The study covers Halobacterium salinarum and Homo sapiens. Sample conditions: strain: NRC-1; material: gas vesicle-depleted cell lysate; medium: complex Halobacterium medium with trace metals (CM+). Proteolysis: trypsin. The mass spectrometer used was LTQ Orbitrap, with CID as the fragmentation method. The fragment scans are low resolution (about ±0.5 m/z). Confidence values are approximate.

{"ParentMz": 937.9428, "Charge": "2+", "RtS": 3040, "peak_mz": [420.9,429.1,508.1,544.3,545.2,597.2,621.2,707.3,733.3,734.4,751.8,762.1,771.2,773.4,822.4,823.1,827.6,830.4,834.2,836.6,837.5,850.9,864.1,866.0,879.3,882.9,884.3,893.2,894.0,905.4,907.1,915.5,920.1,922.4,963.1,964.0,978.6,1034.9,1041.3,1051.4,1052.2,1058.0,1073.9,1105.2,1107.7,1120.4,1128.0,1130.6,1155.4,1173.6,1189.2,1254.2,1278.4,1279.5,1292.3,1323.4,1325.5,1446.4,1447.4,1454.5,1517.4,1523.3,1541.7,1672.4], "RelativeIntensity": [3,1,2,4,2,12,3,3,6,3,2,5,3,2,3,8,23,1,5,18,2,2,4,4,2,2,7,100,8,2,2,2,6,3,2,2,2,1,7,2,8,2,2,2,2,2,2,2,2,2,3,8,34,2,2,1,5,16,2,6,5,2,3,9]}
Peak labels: 420.9 y4 | 597.2 b6 | 621.2 y6 | 823.1 b8 | 834.2 y8 | 905.4 y9 | 1041.3 b10 | 1052.2 y10 | 1254.2 b12 | 1278.4 y12 | 1279.5 y12+i | 1325.5 b13 | 1446.4 y14 | 1447.4 y14+i | 1454.5 b14 | 1517.4 y15 | 1541.7 b15 | 1672.4 b16
Candidate: LEDAPAPEFANVAESMLA
Probability correct: 0.99
Not ruled out: none close
Modifications: none; Formula: C82H127N19O29S; Mass error: -3.1 ppm; Explained intensity: 35%; Bonds covered: 11 of 17; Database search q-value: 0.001; Species: Halobacterium salinarum; Precursor neutral mass: 1873.871 Da